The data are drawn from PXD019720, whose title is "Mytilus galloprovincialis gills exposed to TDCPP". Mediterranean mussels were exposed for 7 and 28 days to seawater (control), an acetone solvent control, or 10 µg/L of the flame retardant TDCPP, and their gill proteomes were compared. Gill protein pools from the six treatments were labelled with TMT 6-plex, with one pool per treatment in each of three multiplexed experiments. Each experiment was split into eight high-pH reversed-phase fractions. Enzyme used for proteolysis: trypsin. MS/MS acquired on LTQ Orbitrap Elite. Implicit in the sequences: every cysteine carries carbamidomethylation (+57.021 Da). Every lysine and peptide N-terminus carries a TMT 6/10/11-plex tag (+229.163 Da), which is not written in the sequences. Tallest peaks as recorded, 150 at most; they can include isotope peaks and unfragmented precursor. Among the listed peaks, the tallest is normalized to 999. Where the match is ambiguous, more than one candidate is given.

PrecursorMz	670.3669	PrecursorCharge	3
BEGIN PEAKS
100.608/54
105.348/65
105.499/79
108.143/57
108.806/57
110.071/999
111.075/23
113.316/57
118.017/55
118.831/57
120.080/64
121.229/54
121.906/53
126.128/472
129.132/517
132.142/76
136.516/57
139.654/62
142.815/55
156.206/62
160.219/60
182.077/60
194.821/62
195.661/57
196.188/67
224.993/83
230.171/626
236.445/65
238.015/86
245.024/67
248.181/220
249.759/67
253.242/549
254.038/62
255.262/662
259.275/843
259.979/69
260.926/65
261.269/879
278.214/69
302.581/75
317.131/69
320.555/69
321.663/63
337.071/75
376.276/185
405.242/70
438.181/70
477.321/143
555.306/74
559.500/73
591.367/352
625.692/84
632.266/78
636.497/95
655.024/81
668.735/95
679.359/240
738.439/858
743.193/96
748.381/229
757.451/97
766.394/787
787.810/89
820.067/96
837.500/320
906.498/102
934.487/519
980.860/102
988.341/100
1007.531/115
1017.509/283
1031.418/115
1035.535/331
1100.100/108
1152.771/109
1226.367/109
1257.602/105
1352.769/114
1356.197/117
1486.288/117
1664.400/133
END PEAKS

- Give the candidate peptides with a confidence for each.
  FGSASSPATHVFNTK
ID confidence: 0.99

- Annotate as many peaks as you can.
  110.071 = H immonium, 111.075 = H immonium isotope, 120.080 = F immonium, 126.128 = tag reporter, 129.132 = tag reporter, 230.171 = tag ion, 376.276 = y1, 477.321 = y2, 591.367 = y3, 679.359 = b5, 738.439 = y4, 748.381 = b6-18, 766.394 = b6, 837.500 = y5, 934.487 = b8, 1007.531 = a9, 1017.509 = b9-18, 1035.535 = b9